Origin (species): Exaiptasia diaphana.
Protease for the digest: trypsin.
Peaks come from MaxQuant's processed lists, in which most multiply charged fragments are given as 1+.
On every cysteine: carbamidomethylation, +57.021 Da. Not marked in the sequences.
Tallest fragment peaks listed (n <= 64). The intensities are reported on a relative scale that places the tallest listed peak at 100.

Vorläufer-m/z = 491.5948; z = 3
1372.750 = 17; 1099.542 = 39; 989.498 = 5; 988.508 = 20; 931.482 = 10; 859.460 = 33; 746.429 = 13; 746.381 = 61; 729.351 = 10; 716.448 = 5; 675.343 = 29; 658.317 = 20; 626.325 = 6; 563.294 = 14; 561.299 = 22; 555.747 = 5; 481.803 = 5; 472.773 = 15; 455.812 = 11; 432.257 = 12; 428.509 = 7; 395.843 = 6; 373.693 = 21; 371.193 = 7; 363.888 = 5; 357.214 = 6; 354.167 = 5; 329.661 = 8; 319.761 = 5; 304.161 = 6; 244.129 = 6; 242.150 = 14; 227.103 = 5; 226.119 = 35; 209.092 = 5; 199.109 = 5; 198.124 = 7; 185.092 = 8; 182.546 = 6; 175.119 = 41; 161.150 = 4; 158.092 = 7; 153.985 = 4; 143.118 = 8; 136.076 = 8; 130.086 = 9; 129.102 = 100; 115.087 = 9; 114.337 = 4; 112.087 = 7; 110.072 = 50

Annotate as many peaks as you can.
112.087 is imm. R-NH3 | 158.092 is y1-NH3 | 175.119 is y1 | 226.119 is b2-H2O | 227.103 is b2-NH3 | 242.150 is internal LQ | 244.129 is b2 | 304.161 is y2 | 329.661 is y5-NH3 2+ | 357.214 is b3 | 371.193 is internal LQE | 373.693 is y6 2+ | 432.257 is y3 | 561.299 is y4 | 658.317 is y5-NH3 | 675.343 is y5 | 729.351 is y6-NH3 | 746.381 is y6 | 859.460 is y7 | 988.508 is y8 | 1099.542 is y9-NH3

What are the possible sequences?
DKLQEIANEKER (high)

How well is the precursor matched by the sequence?
The deviation from the calculated m/z of 491.5950 is -0.3 ppm.